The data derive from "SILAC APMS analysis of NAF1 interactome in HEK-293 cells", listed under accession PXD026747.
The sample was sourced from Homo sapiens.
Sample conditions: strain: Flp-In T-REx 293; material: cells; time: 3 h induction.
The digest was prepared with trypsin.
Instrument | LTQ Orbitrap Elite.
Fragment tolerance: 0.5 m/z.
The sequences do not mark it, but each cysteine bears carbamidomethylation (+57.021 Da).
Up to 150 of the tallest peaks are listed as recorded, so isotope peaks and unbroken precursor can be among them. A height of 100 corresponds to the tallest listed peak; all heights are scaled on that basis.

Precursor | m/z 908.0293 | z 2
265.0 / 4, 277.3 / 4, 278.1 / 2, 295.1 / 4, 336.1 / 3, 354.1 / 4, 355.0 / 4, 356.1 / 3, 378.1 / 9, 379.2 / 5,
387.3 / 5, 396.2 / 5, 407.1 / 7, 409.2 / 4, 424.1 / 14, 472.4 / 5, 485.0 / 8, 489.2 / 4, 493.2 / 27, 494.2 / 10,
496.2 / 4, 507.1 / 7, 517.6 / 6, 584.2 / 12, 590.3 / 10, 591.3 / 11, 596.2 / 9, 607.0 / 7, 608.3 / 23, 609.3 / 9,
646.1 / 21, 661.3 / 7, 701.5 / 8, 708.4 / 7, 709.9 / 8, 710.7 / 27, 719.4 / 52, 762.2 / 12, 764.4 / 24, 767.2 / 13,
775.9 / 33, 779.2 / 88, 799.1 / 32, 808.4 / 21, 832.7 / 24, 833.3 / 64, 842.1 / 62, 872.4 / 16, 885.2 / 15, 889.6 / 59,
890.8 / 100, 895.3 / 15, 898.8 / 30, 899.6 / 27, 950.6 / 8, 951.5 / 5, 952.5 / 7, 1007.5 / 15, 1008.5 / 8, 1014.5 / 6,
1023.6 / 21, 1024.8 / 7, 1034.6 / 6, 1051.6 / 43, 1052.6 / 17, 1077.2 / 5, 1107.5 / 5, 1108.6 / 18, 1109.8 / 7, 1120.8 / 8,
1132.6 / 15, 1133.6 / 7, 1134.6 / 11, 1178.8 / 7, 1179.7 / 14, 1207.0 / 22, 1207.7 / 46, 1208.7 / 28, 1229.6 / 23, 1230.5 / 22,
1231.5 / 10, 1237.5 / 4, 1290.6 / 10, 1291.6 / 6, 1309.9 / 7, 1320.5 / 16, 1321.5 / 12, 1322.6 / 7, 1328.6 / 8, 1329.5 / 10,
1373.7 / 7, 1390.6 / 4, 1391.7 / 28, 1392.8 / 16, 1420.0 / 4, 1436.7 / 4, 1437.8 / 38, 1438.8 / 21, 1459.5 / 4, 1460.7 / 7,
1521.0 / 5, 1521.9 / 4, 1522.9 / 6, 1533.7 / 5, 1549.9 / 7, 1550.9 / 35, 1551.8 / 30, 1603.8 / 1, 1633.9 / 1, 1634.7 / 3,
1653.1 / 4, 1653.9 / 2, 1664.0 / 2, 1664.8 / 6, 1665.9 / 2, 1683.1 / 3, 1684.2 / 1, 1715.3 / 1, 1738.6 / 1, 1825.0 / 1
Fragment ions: 265.0 is y2, 277.3 is b2-H2O, 295.1 is b2, 378.1 is y3, 396.2 is a3, 407.1 is b3-NH3, 424.1 is b3, 489.2 is y4-H2O, 590.3 is y5-H2O or b5-H2O, 591.3 is b5-NH3 or y5-NH3, 608.3 is y5 or b5, 719.4 is b14 2+, 764.4 is y7, 775.9 is b15 2+, 808.4 is b7, 898.8 is precursor-H2O 2+, 950.6 is y9, 951.5 is y9 isotope, 952.5 is b9, 1007.5 is y10, 1008.5 is y10 isotope, 1023.6 is a10, 1034.6 is b10-NH3, 1051.6 is b10, 1052.6 is b10 isotope, 1108.6 is b11, 1207.7 is y12, 1208.7 is y12 isotope, 1290.6 is b13-H2O, 1291.6 is b13-H2O isotope, 1373.7 is y14-H2O, 1391.7 is y14, 1392.8 is y14 isotope, 1437.8 is b14, 1438.8 is b14 isotope, 1550.9 is b15, 1551.8 is b15 isotope, 1664.8 is b16, 1665.9 is b16 isotope
First choice: R[+6.0201]K[+4.0251]EPSSLGSVGVTEINK[+4.0251] (prob. 99%)
Modifications: a heavy SILAC label on R1, a SILAC label on K2 and a SILAC label on K17
Molecular formula: C70[13C]6H125[2H]8N23O27
Theoretical neutral mass: 1814.0445 Da
Protein's organism: Homo sapiens
Stretches of unproven order: R1-K2, P4-S5, S6-L7, V12-E14